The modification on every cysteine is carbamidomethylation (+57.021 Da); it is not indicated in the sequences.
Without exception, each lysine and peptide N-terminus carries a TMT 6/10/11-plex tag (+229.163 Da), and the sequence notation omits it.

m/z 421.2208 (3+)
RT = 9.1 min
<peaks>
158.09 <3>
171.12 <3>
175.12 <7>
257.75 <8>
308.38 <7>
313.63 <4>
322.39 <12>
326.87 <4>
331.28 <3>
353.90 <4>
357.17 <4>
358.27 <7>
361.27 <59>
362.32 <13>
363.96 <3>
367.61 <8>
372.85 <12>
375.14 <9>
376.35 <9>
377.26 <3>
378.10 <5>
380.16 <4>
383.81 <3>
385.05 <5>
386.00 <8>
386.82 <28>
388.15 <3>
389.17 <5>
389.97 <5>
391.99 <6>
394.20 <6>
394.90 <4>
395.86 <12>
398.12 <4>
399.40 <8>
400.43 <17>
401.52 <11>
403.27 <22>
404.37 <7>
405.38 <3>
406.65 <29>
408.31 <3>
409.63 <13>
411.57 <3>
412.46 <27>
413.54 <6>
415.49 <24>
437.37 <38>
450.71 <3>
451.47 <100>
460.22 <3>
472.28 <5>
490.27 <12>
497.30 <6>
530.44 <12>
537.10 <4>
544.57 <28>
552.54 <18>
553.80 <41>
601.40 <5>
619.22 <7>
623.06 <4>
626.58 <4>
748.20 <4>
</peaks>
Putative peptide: QREEEWR (98%)
Modified residues: only the fixed ones
Bond coverage: 6 of 6
Measured neutral mass: 1260.641 Da
Order taken from the database: none
Peak labels: 175.12: y1 | 361.27: y2 | 490.27: y3 | 619.22: y4 | 748.20: y5 | 375.14: y5^2+ | 358.27: b1 | 257.75: b2^2+ | 322.39: b3^2+ | 386.82: b4^2+ | 451.47: b5^2+ | 544.57: b6^2+ | 415.49: p-H2O^3+ | 362.32: y2 isotope

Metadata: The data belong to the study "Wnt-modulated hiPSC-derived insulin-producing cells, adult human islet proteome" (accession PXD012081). The sample comes from Homo sapiens. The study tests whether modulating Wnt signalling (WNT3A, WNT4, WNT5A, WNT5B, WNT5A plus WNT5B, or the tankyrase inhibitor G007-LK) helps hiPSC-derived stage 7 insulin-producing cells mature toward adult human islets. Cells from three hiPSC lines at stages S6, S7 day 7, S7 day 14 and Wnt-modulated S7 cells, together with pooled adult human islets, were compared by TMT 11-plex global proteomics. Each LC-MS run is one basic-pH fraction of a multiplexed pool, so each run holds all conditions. Recorded for this sample: run type: fraction series; material: hiPSC-derived pancreatic endocrine cells and adult pancreatic islets (mixed in TMT pool); extract: basic pH reversed-phase peptide fraction. Protein digestion was performed with trypsin. Fragment spectra were generated by CID and measured on Orbitrap Fusion. MS2 resolution: low (0.5 m/z tolerance).